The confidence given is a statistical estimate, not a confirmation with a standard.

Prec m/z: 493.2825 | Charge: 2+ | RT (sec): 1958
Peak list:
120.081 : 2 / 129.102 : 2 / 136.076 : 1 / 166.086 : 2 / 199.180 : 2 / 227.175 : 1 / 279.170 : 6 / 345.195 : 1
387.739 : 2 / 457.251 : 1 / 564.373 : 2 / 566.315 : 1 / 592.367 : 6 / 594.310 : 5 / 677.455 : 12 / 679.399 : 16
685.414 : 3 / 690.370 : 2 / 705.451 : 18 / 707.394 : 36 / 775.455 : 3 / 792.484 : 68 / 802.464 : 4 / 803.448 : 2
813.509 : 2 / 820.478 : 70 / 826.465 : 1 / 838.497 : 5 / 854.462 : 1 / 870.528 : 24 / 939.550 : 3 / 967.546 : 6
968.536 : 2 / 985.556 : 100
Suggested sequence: DGKRHLIF (high)
PTMs: none; Formula: C45H72N14O11; Calculated monoisotopic mass: 984.5505 Da; Precursor error: -0.1 ppm; From protein: Melanoma-associated antigen B4 (MAGEB4, O15481); Location: 231-238; Species: Homo sapiens; Measured neutral mass: 984.550 Da
Assignments: 120.081 [imm(F)], 166.086 [y1], 279.170 [y2], 345.195 [b6-H2O++], 457.251 [b4], 566.315 [a5], 594.310 [b5], 679.399 [a6], 685.414 [y5], 690.370 [b6-NH3], 707.394 [b6], 792.484 [a7], 802.464 [b7-H2O], 803.448 [b7-NH3], 813.509 [y6], 820.478 [b7], 870.528 [y7], 985.556 [precursor]

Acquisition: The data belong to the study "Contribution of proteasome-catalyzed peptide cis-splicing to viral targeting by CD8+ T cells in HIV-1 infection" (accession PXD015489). Source organism: Homo sapiens. The sample: strain: C8166; material: T cell line cells; treatment: uninfected; extract: HLA class I-bound peptides (W6/32 immunoprecipitation). Digestion enzyme: none used. Which instrument? Orbitrap Fusion Lumos.